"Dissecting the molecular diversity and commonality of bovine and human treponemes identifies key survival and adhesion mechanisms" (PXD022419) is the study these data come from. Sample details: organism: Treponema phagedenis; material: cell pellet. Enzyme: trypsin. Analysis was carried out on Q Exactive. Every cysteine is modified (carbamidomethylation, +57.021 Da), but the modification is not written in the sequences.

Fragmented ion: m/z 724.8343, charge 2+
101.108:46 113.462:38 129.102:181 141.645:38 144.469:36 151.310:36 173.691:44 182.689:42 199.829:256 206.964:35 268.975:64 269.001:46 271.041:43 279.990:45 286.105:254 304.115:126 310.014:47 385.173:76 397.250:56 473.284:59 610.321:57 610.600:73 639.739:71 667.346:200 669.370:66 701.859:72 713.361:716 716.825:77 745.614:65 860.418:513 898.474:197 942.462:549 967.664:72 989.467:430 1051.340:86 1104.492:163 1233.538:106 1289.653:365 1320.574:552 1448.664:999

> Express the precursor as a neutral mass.
In daltons, 1447.654, from (m/z − 1.00728) × 2.

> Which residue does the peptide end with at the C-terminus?
Arginine [R].

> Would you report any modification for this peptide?
No modifications to list.

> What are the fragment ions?
a1 = 101.108 | y4 = 473.284 | y8 = 860.418 | y9 = 989.467 | y10 = 1104.492 | y11 = 1233.538 | y12 = 1320.574 | prec = 1448.664

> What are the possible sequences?
1. KSEDEGNSENIAR	confident

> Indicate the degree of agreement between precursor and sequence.
Since the calculated m/z is 724.8342, the error works out to +0.1 ppm.

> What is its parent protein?
Oligopeptidase F (pepF, A0A0B7GXV6, Treponema phagedenis), residues 86 to 98.